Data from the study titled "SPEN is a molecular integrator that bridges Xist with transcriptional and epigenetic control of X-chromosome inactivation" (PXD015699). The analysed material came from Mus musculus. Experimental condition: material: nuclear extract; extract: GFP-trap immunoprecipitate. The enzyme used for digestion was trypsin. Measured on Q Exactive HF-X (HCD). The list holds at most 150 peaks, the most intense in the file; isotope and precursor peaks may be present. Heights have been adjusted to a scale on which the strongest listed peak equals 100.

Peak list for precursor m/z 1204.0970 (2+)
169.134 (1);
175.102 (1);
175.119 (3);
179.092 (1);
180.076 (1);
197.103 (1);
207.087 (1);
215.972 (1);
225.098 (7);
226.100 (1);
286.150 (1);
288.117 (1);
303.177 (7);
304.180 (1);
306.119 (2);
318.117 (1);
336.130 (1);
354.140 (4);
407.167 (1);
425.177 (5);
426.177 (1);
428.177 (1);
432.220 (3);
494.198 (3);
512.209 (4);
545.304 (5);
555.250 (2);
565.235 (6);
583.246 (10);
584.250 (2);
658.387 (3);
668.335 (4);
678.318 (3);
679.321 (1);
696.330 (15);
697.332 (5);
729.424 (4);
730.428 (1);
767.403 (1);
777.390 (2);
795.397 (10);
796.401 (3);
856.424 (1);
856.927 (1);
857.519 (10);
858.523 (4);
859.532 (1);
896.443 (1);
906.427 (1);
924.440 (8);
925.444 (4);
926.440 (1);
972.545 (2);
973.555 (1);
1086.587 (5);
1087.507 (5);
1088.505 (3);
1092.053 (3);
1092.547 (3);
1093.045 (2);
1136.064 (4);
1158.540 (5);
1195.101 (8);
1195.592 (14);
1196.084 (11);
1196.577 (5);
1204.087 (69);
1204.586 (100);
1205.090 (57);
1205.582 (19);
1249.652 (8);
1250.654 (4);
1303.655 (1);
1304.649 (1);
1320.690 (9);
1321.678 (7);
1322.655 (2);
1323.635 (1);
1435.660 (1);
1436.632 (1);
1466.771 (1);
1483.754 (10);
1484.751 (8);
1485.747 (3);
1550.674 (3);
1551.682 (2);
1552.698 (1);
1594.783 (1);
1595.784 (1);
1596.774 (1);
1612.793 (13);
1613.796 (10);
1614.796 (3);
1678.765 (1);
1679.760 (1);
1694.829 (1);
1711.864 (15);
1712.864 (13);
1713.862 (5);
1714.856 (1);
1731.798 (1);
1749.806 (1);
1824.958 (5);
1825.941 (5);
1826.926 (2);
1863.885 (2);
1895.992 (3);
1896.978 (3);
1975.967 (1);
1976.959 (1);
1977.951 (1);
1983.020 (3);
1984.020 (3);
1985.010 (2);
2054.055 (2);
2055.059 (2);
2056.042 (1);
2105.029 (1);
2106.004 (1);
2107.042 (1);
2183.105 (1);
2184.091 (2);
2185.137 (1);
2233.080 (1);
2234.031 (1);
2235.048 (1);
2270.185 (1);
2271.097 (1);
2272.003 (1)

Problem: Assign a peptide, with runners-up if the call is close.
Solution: HSEASAIVEYAYNDKAILEQR [confident]

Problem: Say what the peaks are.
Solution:
175.119: y1+
197.103: a2+
207.087: b2-H2O+
225.098: b2+
226.100: b2+ isotope
286.150: y2-NH3+
288.117: SEA internal
303.177: y2+
304.180: y2+ isotope
336.130: b3-H2O+
354.140: b3+
407.167: b4-H2O+
425.177: b4+
426.177: b4+ isotope
432.220: y3+
494.198: b5-H2O+
512.209: b5+
545.304: y4+
555.250: a6+
565.235: b6-H2O+
583.246: b6+
584.250: b6+ isotope
658.387: y5+
668.335: a7+
678.318: b7-H2O+
679.321: b7-H2O+ isotope
696.330: b7+
697.332: b7+ isotope
729.424: y6+
730.428: y6+ isotope
767.403: a8+
777.390: b8-H2O+
795.397: b8+
796.401: b8+ isotope
857.519: y7+
858.523: y7+ isotope
859.532: y7+ 2nd isotope
896.443: a9+
906.427: b9-H2O+
924.440: b9+
925.444: b9+ isotope
926.440: b9+ 2nd isotope
972.545: y8+
973.555: y8+ isotope
1086.587: y9+
1087.507: b10+
1088.505: b10+ isotope
1092.053: y19++
1092.547: y19++ isotope
1093.045: y19++ 2nd isotope
1158.540: b11+
1195.101: parent-H2O++
1195.592: parent-NH3++
1196.084: parent-NH3++ isotope
1196.577: parent-NH3++ 2nd isotope
1249.652: y10+
1250.654: y10+ isotope
1303.655: y11-NH3+
1304.649: y11-NH3+ isotope
1320.690: y11+
1435.660: b13+
1483.754: y12+
1484.751: y12+ isotope
1485.747: y12+ 2nd isotope
1550.674: b14+
1551.682: b14+ isotope
1552.698: b14+ 2nd isotope
1594.783: y13-H2O+
1595.784: y13-H2O+ isotope
1596.774: y13-H2O+ 2nd isotope
1612.793: y13+
1613.796: y13+ isotope
1614.796: y13+ 2nd isotope
1678.765: b15+
1679.760: b15+ isotope
1694.829: y14-NH3+
1711.864: y14+
1712.864: y14+ isotope
1713.862: y14+ 2nd isotope
1714.856: y14+ 3rd isotope
1731.798: b16-H2O+
1749.806: b16+
1824.958: y15+
1895.992: y16+
1975.967: b18+
1976.959: b18+ isotope
1977.951: b18+ 2nd isotope
1983.020: y17+
1984.020: y17+ isotope
1985.010: y17+ 2nd isotope
2054.055: y18+
2055.059: y18+ isotope
2105.029: b19+
2183.105: y19+
2184.091: y19+ isotope
2233.080: b20+

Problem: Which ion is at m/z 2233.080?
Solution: The ion b20+ gives the peak at m/z 2233.080; it corresponds to the first 20 residues (HSEASAIVEYAYNDKAILEQ), charge 1+.

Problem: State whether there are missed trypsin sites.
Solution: Missed sites: 1, after K15.